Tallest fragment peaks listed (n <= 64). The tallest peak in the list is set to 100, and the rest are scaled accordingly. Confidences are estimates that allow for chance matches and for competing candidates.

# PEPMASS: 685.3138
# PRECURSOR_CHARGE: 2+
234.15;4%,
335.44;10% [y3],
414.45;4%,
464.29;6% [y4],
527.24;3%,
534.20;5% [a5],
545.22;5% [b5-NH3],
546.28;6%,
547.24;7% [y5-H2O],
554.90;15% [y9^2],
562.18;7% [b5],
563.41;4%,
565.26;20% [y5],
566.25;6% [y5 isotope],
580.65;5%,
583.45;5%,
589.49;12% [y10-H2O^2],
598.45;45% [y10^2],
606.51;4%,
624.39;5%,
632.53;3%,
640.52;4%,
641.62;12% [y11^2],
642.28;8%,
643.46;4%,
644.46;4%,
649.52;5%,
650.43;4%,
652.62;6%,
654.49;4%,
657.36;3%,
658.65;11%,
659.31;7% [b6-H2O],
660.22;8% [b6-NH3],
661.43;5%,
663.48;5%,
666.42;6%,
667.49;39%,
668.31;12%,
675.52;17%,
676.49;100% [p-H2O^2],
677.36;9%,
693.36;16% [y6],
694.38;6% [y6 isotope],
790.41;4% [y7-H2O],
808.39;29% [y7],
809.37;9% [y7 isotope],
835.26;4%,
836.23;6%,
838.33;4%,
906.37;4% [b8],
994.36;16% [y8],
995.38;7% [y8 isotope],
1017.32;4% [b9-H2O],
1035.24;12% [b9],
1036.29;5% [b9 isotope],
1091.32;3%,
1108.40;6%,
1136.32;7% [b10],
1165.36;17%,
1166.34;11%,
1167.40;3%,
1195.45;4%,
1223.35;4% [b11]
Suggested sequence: SSSNWDKTETSK
Estimated probability: 0.99
Modifications: none
Elemental formula: C56H88N16O24
Error: -2.0 ppm
Cleavages seen: 11 of 11
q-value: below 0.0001
Residues the ladder does not order: none

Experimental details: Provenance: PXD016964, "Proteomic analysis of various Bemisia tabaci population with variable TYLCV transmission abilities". In terms of species, the sample is from Bemisia tabaci. Conditions of this sample: material: whole adult insects; medium: cotton seedlings. Proteolysis was carried out with trypsin. Spectra were acquired on LTQ Orbitrap Velos. Fragment m/z values are accurate only to about 0.5.